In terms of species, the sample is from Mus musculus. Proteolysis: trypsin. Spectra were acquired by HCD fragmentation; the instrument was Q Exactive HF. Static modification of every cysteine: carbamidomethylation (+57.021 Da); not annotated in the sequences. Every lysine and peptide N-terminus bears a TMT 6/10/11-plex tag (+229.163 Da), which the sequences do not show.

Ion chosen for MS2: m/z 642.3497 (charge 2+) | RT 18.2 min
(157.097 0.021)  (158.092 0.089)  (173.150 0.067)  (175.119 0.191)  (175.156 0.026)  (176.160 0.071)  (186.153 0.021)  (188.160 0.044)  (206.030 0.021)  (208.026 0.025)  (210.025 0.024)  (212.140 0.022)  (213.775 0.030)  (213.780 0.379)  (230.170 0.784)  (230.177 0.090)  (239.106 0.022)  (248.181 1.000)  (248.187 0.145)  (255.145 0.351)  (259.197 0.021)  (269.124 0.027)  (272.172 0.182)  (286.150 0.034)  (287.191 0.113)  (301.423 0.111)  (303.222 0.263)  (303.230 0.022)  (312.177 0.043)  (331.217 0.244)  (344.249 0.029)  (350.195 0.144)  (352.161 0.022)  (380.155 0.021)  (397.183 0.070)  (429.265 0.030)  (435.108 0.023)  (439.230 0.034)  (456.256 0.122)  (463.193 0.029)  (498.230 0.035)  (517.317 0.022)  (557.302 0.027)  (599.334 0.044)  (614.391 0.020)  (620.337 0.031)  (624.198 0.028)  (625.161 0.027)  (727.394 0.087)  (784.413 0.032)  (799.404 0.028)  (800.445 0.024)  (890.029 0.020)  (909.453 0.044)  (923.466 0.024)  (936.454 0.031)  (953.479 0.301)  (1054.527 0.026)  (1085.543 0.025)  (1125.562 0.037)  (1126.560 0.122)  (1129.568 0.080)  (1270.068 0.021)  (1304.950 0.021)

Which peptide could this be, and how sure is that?
1) TPGNQTPSPR (high)

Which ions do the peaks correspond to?
230.17 -> tag ion; 255.15 -> y2-NH3; 953.48 -> y9; 303.22 -> a1; 331.22 -> b1; 175.12 -> y1; 272.17 -> y2; 456.26 -> y4; 158.09 -> y1-NH3; 727.39 -> b5; 397.18 -> int(PGNQ); 599.33 -> b4; 498.23 -> int(PGNQT); 439.23 -> y4-NH3; 936.45 -> y9-NH3; 799.40 -> y7; 269.12 -> int(PGN); 557.30 -> y5